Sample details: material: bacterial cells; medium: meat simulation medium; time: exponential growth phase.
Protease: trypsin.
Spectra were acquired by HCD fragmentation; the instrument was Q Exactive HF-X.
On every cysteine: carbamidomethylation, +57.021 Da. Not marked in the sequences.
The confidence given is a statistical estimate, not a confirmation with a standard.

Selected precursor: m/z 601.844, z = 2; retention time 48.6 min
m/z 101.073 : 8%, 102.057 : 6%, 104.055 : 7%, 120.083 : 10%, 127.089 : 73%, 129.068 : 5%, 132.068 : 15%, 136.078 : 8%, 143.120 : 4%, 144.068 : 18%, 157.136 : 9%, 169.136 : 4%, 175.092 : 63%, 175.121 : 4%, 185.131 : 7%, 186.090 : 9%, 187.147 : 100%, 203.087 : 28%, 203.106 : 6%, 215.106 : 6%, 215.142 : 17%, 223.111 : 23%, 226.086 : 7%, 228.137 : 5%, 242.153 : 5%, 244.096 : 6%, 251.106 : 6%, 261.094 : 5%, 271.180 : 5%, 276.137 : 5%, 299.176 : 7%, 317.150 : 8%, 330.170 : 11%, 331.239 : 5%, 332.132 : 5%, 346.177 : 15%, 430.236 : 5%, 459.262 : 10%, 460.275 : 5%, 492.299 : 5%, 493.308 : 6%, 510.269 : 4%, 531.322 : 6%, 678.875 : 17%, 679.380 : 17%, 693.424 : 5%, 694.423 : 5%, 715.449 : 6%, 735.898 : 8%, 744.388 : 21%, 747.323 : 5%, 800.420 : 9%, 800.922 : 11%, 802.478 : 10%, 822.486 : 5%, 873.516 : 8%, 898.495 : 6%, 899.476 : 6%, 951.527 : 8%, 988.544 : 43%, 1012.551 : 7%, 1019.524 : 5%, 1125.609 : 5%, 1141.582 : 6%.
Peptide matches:
1. TIDASLAAEALK (confidence 0.99)
Calculated mass: 1201.6554 Da; Intensity explained: 27%; Cleavages seen: 6 of 11; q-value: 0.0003; Protein match: Chromosomal replication initiator protein DnaA (dnaA, A0A1D2KLJ2); Precursor neutral mass: 1201.673 Da; Order not shown by the fragments: T1-I2, L6-A7, A8-E9, A10-K12
Ions assigned: 331.239 y3, 531.322 y5, 715.449 y7, 802.478 y8, 873.516 y9, 988.544 y10, 215.142 b2, 330.170 b3, 187.147 a2, 102.057 immonium E